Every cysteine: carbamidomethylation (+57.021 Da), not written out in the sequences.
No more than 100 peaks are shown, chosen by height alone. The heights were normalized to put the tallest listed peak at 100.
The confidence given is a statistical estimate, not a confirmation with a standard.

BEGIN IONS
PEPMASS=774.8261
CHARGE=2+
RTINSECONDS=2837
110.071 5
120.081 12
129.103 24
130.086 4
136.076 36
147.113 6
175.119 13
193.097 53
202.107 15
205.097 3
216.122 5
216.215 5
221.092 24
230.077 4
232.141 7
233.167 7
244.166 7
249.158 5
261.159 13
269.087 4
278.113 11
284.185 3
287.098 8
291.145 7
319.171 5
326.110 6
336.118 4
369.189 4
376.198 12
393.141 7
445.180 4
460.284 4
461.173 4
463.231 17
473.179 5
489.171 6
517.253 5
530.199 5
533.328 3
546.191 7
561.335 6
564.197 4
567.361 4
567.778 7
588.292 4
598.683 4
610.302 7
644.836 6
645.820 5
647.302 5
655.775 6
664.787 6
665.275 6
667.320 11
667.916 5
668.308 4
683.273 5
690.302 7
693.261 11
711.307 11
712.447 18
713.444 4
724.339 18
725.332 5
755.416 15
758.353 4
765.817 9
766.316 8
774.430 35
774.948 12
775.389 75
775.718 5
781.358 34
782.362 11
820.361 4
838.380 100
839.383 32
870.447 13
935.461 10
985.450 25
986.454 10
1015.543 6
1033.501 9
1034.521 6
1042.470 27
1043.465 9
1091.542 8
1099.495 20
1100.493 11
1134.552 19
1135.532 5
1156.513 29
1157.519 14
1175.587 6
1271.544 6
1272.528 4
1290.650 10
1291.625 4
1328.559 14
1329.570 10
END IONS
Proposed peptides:
#1 GYGDGGGFGGGGFSGSGR [near certain, 99%]
Elemental formula: C65H89N21O24 | Precursor error: -0.8 ppm | Intensity explained: 57% | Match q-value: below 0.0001 | Protein match: Eukaryotic initiation factor 4B (EIF4B, D7FML6) | Position in protein: 226-243 | Organism: Ectocarpus siliculosus | Residues whose order the peaks leave open: G1-Y2
Peak labels:
175.119 y1
232.141 y2
319.171 y3
376.198 y4
463.231 y5
610.302 y6
667.320 y7
724.339 y8
781.358 y9
838.380 y10
985.450 y11
1042.470 y12
1099.495 y13
1156.513 y14
1271.544 y15
1328.559 y16
664.787 y16(2+)
221.092 b2
278.113 b3
393.141 b4
564.197 b7
820.361 y10-18
655.775 y16-18(2+)
489.171 b6-18
546.191 b7-18
693.261 b8-18
193.097 a2
765.817 precursor-18(2+)
205.097 GF internal
230.077 GDG internal
287.098 GDGG internal
336.118 YGD internal
120.081 imm F
136.076 imm Y
766.316 precursor-18(2+) M+1
782.362 y9 M+1
839.383 y10 M+1
986.454 y11 M+1
1043.465 y12 M+1
1100.493 y13 M+1
1157.519 y14 M+1
1329.570 y16 M+1
Looks chimeric with: KYSQGNVSAVGVTYDGHTALTR, charge 3, m/z 775.39; its peaks: y5 561.335, y7 755.416, y8 870.447, b9 935.461, y9 1033.501, b10 1034.521, b11 1091.542, y10 1134.552, y12 1290.650

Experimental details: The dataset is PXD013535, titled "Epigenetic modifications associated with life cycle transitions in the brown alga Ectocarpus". Organism(s): Ectocarpus siliculosus. Sample conditions: strain: Ec32; material: histones from isolated nuclei; extract: acid-extracted histones, SDS-PAGE gel band, protease digest. Protease used: trypsin. Spectra were recorded on Q Exactive HF-X using HCD fragmentation.